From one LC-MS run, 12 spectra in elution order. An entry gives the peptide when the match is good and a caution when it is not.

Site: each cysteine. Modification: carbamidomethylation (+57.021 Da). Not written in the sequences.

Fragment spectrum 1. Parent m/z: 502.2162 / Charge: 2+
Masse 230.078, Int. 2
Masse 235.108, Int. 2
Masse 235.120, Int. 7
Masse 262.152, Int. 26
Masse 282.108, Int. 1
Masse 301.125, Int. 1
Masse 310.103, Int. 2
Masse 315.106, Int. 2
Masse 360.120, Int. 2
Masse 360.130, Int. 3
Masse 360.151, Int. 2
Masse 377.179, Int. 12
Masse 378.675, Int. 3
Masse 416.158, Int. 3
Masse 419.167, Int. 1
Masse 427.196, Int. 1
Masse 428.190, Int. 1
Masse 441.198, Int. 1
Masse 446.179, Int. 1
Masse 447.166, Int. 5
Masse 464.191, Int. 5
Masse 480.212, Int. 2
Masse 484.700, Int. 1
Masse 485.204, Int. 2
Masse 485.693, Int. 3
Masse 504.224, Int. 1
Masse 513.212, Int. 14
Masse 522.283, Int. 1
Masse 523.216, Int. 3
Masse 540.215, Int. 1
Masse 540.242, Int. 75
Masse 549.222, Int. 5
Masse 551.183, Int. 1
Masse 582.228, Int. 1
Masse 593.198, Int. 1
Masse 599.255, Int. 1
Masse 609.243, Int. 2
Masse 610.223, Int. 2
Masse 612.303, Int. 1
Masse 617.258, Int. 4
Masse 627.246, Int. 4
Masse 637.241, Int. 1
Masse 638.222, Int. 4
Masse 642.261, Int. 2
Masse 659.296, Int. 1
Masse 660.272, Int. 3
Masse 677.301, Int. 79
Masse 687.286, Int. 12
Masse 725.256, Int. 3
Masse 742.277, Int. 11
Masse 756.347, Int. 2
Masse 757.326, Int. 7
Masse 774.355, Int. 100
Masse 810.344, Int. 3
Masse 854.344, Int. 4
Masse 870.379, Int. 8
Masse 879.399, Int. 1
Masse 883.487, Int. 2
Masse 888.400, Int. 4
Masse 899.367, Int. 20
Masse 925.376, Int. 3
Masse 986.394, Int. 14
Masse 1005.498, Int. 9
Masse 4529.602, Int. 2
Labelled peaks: 774.36 y6, 677.30 y5, 540.24 y4, 262.15 y2, 513.21 int(PHYD), 377.18 y3, 742.28 b6, 870.38 y7-18, 235.12 int(PH), 757.33 y6-17, 447.17 b4-17, 464.19 b4, 888.40 y7, 416.16 int(HYD), 523.22 y4-17, 378.68 y6-18(2+), 660.27 y5-17, 725.26 b6-17, 230.08 b2, 310.10 b3-17, 360.15 y3-17, 610.22 b5-17, 756.35 y6-18, 609.24 b5-18, 446.18 b4-18, 659.30 y5-18
Suggested sequence: DNPHYDSR
Confidence: very strong, 99%
Error: +2.3 ppm
Explained intensity: 75%
Cleavages seen: 6 of 7

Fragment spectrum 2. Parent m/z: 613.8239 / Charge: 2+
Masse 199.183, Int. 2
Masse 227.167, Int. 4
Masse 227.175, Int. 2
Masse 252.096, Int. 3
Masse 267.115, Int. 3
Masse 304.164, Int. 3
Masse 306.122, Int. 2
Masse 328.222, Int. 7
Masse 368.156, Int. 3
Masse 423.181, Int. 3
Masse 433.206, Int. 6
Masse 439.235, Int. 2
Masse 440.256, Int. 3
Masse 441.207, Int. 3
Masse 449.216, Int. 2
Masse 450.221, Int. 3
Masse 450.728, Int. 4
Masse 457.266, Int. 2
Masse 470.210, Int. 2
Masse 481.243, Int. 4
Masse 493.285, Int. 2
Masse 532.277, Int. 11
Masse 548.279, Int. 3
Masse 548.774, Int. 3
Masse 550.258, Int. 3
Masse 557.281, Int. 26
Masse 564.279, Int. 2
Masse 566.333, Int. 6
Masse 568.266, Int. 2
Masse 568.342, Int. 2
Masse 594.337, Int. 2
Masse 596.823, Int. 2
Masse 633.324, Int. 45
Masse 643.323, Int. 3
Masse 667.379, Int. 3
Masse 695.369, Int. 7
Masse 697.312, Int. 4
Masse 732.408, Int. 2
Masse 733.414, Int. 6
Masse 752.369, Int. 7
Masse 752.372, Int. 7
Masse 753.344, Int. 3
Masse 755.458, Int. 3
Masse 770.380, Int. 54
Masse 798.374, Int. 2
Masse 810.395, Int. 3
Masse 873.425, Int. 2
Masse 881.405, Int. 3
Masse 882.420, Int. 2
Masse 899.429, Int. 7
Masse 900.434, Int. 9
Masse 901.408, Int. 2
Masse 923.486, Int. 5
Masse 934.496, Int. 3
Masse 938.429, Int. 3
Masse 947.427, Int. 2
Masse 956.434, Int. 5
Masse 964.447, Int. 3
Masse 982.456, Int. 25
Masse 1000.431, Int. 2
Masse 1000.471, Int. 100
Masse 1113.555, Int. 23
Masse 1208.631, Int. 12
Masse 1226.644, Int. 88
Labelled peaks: 1000.47 y8, 1226.64 precursor, 770.38 y6, 633.32 y5, 557.28 y9(2+), 982.46 y8-18, 1113.56 y9, 532.28 y4, 899.43 y7, 695.37 b6, 752.37 y6-18, 328.22 b3, 433.21 y3, 923.49 b8, 481.24 int(ITEH), 753.34 y6-17, 368.16 int(TEH), 450.22 y7(2+), 667.38 a6, 548.28 y9-18(2+), 881.41 y7-18, 441.21 y7-18(2+), 304.16 y2, 548.77 y9-17(2+), 227.18 b2, 199.18 a2, 457.27 b4
Suggested sequence: LITEHTVEER
Confidence: very strong, 99%
Error: +2.4 ppm
Explained intensity: 78%
Cleavages seen: 8 of 9

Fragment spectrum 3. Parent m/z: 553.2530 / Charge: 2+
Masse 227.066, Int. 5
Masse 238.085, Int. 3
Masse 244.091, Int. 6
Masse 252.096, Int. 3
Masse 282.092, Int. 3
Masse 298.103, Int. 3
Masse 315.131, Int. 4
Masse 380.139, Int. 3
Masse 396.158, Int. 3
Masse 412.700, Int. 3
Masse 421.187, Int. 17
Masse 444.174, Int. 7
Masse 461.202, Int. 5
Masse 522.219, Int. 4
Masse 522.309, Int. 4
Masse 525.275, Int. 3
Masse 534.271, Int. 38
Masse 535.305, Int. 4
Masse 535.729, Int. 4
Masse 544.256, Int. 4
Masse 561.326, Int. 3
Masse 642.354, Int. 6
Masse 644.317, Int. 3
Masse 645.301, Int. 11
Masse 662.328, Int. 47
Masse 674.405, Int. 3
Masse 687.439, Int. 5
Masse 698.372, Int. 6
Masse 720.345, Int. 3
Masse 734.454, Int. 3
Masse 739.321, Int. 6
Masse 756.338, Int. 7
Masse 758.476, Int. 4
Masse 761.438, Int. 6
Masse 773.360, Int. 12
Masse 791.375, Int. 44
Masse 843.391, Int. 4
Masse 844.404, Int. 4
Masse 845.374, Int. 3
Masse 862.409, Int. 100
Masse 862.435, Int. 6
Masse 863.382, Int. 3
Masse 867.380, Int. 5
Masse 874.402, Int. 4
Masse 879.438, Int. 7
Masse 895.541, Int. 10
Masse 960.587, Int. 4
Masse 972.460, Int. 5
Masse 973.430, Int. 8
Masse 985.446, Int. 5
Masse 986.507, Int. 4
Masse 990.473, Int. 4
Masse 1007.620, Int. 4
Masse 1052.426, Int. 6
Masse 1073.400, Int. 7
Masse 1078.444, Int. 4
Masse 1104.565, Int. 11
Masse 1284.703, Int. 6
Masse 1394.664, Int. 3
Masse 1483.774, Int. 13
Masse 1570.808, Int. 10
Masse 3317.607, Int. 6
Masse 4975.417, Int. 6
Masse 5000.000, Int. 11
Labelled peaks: 862.41 y7, 662.33 y5, 791.38 y6, 534.27 y4, 421.19 y3, 773.36 y6-18, 645.30 y5-17, 973.43 y8-17, 444.17 b4, 244.09 b2, 227.07 b2-17, 972.46 y8-18, 844.40 y7-18, 315.13 b3, 990.47 y8, 644.32 y5-18, 845.37 y7-17, 298.10 b3-17
Suggested sequence: DQAEQLMDR
Confidence: very strong, 99%
Error: +4.0 ppm
Explained intensity: 58%
Cleavages seen: 6 of 8

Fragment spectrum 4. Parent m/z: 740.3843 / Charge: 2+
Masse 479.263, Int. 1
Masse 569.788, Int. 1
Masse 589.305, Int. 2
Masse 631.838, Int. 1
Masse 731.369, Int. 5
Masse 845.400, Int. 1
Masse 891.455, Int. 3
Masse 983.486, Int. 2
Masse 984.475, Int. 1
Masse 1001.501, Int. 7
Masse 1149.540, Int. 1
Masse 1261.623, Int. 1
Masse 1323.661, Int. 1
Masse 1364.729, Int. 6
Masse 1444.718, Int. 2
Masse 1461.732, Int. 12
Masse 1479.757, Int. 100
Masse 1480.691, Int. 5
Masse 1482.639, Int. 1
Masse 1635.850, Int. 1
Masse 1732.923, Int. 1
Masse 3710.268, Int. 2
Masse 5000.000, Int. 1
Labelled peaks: 1479.76 precursor, 1001.50 y8, 1364.73 y11, 731.37 precursor-18(2+), 891.46 b8, 589.31 y4, 983.49 y8-18, 984.48 y8-17, 479.26 b4, 1149.54 b10, 569.79 y9(2+)
Suggested sequence: DLLHPSIDEERR
Confidence: strong, 90%
Error: +4.2 ppm
Explained intensity: 81%
Cleavages seen: 5 of 11

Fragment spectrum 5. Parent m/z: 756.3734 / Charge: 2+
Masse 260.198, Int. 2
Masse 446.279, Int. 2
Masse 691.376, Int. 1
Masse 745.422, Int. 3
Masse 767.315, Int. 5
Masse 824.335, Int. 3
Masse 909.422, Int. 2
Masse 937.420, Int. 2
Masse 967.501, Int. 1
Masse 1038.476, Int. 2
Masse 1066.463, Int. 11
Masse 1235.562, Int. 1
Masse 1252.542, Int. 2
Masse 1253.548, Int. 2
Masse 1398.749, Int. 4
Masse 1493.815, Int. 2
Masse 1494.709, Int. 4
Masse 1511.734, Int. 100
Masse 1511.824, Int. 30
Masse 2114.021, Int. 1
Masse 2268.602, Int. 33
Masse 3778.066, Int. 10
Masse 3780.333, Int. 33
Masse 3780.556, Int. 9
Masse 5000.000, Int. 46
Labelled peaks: 1511.73 precursor, 1066.46 b9, 767.32 b6, 824.34 b7, 745.42 y6, 937.42 b8, 1253.55 b10+i, 909.42 a8, 446.28 y3, 260.20 y2, 1252.54 b10
Suggested sequence: RMNYSDGIEWLK
Confidence: strong, 90%
Error: +5.6 ppm
Explained intensity: 43%
Cleavages seen: 5 of 11

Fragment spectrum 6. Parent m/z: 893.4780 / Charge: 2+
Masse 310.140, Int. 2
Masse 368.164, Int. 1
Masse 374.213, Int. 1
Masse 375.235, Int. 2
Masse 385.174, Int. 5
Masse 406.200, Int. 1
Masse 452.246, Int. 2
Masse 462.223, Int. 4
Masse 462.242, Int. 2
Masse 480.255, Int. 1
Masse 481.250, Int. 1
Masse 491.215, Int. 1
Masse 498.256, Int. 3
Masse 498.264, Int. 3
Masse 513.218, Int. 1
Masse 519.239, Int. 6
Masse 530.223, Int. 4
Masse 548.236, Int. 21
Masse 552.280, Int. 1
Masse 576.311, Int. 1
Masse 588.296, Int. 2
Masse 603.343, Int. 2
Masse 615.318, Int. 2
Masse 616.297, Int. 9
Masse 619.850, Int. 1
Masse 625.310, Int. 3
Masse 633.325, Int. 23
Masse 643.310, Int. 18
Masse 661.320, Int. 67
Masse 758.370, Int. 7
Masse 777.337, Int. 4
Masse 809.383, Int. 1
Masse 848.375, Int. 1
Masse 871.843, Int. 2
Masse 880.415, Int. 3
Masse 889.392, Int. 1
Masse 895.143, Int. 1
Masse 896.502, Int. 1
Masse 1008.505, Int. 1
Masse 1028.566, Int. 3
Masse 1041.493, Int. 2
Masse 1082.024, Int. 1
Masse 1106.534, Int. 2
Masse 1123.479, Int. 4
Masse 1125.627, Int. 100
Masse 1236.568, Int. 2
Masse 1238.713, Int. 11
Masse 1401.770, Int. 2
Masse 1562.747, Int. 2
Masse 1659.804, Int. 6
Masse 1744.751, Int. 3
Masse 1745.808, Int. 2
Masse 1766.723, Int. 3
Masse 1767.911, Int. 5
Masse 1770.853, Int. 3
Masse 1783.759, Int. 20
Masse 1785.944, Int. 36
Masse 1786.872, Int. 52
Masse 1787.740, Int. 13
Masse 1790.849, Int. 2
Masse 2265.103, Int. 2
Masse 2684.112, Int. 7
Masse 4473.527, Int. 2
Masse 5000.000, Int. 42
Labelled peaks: 1125.63 y10, 661.32 b6, 1785.94 precursor, 633.33 a6, 548.24 b5, 643.31 b6-18, 1238.71 y11, 758.37 b7, 385.17 b4, 530.22 b5-18, 1028.57 y9, 603.34 y5, 375.24 y3, 1401.77 y12, 491.22 int(PTEY), 406.20 int(EYI), 619.85 y11(2+)
Suggested sequence: GPTEYIPPTQVEVVTR
Confidence: strong, 90%
Error: +5.9 ppm
Explained intensity: 56%
Cleavages seen: 6 of 15

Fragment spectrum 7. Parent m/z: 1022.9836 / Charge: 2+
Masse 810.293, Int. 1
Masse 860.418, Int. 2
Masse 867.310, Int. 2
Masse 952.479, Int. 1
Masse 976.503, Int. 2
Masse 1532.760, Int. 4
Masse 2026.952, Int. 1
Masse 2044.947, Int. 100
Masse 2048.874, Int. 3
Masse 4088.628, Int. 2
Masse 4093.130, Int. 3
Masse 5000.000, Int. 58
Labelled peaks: 2044.95 precursor, 1532.76 y13, 867.31 b7, 810.29 b6, 952.48 y8
Suggested sequence: YYADCHGIIYIIDSADR
Confidence: strong, 90%
Error: +8.1 ppm
Explained intensity: 60%
Cleavages seen: 4 of 16

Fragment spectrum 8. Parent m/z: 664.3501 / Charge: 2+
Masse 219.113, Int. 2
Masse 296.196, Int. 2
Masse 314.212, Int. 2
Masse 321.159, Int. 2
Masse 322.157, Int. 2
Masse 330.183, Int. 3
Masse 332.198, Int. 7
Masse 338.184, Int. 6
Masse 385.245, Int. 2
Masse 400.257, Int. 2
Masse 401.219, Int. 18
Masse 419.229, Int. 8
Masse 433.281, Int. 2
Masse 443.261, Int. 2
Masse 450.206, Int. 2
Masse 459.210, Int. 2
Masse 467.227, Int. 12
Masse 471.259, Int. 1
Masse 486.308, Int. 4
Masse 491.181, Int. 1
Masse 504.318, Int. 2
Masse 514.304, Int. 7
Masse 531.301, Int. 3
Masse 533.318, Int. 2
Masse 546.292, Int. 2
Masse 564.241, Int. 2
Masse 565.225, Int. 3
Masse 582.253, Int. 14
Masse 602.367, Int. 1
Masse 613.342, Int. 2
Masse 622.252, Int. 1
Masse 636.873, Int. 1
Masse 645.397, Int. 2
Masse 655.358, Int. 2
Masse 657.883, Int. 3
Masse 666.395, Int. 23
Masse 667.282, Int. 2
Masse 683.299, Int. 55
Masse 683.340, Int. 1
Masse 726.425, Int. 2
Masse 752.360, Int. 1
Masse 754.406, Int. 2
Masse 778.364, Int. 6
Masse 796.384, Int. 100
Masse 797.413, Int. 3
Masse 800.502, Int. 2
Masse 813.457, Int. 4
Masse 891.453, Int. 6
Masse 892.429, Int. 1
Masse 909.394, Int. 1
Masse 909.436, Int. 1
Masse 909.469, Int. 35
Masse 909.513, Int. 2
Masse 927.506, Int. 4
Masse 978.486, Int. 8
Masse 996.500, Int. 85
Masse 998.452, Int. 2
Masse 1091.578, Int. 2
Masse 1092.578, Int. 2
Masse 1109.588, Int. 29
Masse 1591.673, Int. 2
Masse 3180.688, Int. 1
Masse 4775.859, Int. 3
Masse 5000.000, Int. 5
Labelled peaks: 796.38 y6, 996.50 y8, 683.30 y5, 909.47 y7, 1109.59 y9, 401.22 b4-18, 582.25 y4, 467.23 y3, 978.49 y8-18, 419.23 b4, 332.20 b3, 514.30 b5-18, 891.45 y7-18, 338.18 y2, 565.23 y4-17, 219.11 b2, 459.21 int(LTDE), 1092.58 y9-18+i, 564.24 y4-18, 645.40 b6, 321.16 y2-17, 1091.58 y9-18, 546.29 y9-18(2+)
Suggested sequence: AFLSILTDEYR
Confidence: very strong, 99%
Error: +2.8 ppm
Explained intensity: 79%
Cleavages seen: 8 of 10

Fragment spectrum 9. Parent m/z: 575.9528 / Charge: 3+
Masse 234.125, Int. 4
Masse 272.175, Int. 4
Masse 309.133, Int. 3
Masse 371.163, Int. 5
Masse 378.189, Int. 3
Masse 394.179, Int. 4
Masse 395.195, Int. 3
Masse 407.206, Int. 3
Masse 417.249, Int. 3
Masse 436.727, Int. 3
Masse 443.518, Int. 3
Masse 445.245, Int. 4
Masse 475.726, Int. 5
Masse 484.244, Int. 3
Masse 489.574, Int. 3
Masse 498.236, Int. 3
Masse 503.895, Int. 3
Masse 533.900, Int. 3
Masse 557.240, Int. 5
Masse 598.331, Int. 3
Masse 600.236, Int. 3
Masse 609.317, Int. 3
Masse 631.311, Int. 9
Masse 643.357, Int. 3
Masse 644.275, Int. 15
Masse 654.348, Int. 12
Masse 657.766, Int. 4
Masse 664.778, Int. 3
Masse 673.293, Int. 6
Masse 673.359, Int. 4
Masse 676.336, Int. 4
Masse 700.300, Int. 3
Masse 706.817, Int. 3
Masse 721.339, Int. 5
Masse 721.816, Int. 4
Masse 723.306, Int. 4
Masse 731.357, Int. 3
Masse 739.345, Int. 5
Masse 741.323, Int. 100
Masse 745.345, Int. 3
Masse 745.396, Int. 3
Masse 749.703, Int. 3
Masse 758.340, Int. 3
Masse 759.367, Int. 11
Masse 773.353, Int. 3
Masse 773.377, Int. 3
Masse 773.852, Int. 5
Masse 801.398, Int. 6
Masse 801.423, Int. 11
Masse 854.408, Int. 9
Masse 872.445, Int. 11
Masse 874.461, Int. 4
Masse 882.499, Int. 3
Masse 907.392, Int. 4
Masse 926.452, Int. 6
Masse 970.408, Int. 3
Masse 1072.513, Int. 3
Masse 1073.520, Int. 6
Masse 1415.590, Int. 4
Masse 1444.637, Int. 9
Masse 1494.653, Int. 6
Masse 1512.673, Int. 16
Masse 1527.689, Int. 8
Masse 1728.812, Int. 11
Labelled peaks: 741.32 y6, 644.28 y5, 654.35 b7, 801.42 b8, 872.45 b9, 854.41 y7, 371.16 y6(2+), 557.24 y4, 445.25 int(PSIF), 723.31 y6-18, 394.18 y3, 676.34 y12-18(2+), 1072.51 y9
Suggested sequence: GAIDPSIFALPSYCSK
Confidence: strong, 90%
Error: -4.5 ppm
Explained intensity: 45%
Cleavages seen: 7 of 15

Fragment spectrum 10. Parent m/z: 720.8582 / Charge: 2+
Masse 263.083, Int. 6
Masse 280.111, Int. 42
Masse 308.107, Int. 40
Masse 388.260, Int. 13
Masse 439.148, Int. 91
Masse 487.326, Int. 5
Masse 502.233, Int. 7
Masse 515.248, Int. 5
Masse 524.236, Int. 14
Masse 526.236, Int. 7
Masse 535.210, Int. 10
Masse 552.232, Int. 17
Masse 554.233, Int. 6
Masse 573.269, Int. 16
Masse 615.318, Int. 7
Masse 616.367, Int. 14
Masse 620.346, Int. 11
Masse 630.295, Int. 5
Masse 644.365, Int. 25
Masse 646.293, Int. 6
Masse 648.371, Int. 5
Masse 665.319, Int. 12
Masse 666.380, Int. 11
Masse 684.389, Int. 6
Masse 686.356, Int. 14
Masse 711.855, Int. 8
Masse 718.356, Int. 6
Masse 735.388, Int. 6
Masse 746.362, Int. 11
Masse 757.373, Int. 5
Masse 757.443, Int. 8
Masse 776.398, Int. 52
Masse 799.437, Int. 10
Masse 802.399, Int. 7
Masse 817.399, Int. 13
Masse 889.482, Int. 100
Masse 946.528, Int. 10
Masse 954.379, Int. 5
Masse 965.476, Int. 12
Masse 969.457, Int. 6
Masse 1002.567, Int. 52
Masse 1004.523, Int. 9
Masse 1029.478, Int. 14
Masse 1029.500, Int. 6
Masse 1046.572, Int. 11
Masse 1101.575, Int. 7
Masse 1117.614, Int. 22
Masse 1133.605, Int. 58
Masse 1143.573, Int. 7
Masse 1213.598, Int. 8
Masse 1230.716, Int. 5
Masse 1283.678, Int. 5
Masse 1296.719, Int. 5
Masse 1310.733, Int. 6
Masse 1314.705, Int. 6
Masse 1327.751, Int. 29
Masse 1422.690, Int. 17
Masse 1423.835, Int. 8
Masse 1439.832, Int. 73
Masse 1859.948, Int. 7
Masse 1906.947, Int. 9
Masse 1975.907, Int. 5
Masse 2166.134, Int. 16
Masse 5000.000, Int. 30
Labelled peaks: 889.48 y8, 439.15 b3, 1133.61 y10, 776.40 y7, 1002.57 y9, 280.11 a2, 308.11 b2, 552.23 b4, 524.24 a4, 616.37 y6, 388.26 y4, 665.32 b5, 711.86 precursor-18(2+), 502.23 int(LCEV), 487.33 y5
Suggested sequence: CFMLLCEVALGK
Confidence: moderate, 80%
Also possible: CFMILCEVALGK, very weak, 15%

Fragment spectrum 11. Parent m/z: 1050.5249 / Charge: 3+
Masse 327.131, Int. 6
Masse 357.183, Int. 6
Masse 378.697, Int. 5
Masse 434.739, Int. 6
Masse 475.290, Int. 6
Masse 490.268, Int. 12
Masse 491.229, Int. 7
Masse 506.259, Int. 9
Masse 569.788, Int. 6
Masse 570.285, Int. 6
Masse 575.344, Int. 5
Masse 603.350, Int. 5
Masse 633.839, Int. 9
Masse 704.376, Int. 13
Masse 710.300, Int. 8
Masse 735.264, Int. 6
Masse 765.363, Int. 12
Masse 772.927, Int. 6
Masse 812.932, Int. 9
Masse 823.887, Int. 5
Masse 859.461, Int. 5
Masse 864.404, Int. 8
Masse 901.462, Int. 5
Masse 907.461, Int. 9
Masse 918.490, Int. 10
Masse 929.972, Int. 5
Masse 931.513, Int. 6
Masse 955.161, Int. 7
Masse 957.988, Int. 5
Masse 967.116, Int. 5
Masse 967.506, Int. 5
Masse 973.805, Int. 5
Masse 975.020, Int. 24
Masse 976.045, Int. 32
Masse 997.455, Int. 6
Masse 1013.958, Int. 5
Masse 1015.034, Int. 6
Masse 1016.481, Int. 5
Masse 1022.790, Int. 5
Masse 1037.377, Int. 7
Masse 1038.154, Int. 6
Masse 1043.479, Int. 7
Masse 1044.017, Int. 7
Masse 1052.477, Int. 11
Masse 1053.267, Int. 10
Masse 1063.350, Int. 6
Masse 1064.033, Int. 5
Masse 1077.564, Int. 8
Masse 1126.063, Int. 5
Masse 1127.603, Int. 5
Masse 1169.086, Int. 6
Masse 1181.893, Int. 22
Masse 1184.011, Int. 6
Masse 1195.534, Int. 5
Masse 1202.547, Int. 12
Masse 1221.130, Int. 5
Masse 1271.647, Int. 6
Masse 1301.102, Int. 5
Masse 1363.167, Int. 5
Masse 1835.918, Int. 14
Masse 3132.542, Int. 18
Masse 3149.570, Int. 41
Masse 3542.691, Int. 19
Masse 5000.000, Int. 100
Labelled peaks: 3149.57 precursor, 975.02 b17(2+), 704.38 b12(2+), 765.36 y14(2+), 710.30 y6, 997.46 y9, 570.29 b9(2+)+i, 569.79 b9(2+)
Suggested sequence: FQEHLQLQNVGINVTNIGFSSLTMESDK
Confidence: strong, 90%
Error: +0.9 ppm
Explained intensity: 18%
Cleavages seen: 6 of 27

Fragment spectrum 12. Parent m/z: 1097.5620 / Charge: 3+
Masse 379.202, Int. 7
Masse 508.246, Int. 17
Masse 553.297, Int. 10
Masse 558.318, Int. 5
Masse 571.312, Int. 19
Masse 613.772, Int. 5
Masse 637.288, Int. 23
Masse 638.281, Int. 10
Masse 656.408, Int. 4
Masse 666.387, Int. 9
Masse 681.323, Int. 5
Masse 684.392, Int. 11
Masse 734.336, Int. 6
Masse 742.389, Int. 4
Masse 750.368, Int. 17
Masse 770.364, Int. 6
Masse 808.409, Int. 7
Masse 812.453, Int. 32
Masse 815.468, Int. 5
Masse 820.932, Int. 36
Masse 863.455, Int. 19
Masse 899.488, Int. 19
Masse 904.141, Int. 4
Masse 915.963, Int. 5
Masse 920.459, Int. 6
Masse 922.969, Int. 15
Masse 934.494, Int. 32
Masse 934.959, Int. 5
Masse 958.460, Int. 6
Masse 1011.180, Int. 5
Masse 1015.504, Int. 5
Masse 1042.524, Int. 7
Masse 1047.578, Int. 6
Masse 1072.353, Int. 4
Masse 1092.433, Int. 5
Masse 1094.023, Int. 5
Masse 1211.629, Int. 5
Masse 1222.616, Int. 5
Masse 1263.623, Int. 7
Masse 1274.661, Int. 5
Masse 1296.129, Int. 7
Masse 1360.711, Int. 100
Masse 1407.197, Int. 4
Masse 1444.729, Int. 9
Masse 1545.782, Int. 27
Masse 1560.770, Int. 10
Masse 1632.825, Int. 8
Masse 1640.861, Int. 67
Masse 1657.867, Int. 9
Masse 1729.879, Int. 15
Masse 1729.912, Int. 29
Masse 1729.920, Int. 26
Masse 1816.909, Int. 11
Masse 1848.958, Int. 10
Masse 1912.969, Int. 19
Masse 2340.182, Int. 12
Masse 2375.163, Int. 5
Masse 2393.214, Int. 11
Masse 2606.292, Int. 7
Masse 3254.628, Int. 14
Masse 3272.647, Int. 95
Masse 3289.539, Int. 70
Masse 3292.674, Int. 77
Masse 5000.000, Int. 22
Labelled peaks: 1360.71 y25(2+), 812.45 b7, 637.29 y5, 571.31 b5, 863.46 y7, 899.49 b8, 508.25 y4, 750.37 y6, 684.39 b6, 553.30 b5-18, 666.39 b6-18, 379.20 y3, 2375.16 y22-17, 1274.66 y11-17
Suggested sequence: IDLTQIQSPADYATIASNPESLVLIEETMK
Confidence: strong, 90%
Error: +0.1 ppm
Explained intensity: 27%
Cleavages seen: 9 of 29

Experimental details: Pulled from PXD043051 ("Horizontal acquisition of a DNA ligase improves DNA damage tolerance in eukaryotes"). The material is from Adineta vaga. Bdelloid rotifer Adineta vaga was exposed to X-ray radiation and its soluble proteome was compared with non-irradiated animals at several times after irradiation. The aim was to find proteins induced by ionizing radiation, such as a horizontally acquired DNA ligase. Recorded for this sample: material: whole animal soluble protein extract. Enzyme: trypsin. The mass spectrometer used for acquisition was timsTOF Pro.